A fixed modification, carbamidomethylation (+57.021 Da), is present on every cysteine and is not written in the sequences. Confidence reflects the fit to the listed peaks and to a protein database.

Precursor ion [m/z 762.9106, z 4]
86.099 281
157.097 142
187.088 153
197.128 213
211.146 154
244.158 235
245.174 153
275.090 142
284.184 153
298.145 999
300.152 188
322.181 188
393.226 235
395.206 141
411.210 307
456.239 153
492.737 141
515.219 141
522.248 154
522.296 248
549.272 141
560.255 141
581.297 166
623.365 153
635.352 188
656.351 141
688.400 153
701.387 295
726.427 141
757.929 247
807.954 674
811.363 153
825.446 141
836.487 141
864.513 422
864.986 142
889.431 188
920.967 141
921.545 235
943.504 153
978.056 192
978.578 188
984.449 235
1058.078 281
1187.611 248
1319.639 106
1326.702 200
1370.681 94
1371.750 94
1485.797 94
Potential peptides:
- (-17.03)-QLPAEIGELCNLITLDVAHNQLEHLPK: about even
Measured neutral mass: 3047.613 Da
Explained peaks:
ion	m/z
y17^2	978.056
b3	322.181
b5	522.248
b6	635.352
a2	197.128
imm. L/I	86.099

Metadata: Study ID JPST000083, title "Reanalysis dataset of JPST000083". This one is from Homo sapiens. Conditions of this sample: strain: 414C2 induced pluripotent stem cell line; material: cells. The digest was prepared with trypsin. Measurements were performed with TripleTOF 5600 as the instrument.